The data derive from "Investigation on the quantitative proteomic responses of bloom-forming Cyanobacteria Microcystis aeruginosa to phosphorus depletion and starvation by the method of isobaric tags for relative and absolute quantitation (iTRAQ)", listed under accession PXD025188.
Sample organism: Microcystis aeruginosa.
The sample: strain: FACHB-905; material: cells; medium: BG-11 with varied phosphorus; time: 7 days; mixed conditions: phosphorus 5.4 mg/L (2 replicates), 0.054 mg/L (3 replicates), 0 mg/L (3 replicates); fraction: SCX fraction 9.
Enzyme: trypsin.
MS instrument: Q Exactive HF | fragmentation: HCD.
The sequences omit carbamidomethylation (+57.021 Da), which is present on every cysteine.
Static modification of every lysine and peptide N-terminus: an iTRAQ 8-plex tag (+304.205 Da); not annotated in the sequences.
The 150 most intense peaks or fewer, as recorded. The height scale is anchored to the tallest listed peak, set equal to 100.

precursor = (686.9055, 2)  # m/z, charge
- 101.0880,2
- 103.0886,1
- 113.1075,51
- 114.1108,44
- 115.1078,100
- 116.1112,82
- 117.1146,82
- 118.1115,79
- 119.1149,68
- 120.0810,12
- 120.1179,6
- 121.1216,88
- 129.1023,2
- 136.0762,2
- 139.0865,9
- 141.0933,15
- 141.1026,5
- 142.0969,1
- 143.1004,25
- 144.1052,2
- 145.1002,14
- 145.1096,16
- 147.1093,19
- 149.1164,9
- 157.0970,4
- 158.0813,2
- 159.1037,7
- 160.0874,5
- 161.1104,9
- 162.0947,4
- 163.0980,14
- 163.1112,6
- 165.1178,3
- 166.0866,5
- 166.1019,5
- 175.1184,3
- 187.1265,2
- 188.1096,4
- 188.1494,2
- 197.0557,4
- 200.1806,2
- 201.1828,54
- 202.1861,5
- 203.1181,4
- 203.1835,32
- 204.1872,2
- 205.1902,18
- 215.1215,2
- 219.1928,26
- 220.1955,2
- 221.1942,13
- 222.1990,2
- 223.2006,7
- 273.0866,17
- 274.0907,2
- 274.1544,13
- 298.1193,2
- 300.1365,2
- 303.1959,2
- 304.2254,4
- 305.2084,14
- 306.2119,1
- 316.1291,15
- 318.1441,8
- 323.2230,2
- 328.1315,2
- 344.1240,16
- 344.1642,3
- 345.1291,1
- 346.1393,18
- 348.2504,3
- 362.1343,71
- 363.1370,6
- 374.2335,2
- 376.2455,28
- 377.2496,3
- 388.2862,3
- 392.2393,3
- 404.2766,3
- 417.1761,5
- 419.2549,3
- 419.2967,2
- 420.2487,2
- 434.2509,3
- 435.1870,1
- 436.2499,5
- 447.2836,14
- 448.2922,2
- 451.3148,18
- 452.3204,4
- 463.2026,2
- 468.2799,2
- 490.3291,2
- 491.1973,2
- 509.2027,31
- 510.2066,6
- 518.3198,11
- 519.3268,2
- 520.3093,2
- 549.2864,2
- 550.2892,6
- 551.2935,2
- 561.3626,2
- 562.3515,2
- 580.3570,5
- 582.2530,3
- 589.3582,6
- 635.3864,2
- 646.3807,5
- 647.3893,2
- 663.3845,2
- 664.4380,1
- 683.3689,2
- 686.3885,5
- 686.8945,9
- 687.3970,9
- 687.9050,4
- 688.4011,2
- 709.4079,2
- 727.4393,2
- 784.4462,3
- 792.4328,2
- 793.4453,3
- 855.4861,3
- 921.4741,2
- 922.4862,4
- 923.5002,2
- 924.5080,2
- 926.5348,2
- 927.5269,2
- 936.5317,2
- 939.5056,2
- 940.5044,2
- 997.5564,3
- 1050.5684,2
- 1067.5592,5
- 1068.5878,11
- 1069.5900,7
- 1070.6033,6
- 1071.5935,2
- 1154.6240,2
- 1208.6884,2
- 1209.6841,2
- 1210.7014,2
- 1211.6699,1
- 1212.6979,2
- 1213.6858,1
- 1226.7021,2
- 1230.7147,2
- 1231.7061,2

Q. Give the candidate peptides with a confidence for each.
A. AAAAGFEK - 99%

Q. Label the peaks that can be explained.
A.
451.31 → y1+
580.36 → y2+
784.45 → y4+
855.49 → y5+
997.56 → y7+
376.25 → b1+
447.28 → b2+
518.32 → b3+
589.36 → b4+
646.38 → b5+
793.45 → b6+
922.49 → b7+
562.35 → y2-H2O+
709.41 → y3-H2O+
348.25 → a1+
490.33 → a3+
561.36 → a4+
305.21 → whole tag
113.11 → reporter
114.11 → reporter
115.11 → reporter
116.11 → reporter
117.11 → reporter
118.11 → reporter
119.11 → reporter
120.12 → reporter
121.12 → reporter
306.21 → whole tag iso1
377.25 → b1+ iso1
452.32 → y1+ iso1
519.33 → b3+ iso1
647.39 → b5+ iso1

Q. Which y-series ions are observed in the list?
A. y1, y2, y4, y5 and y7.

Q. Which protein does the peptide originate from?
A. Photosystem II CP43 reaction center protein (psbC, B0JR68), residues 437 to 444.

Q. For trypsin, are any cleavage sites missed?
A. Count: 0.

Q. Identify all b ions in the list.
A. b1, b2, b3, b4, b5, b6 and b7.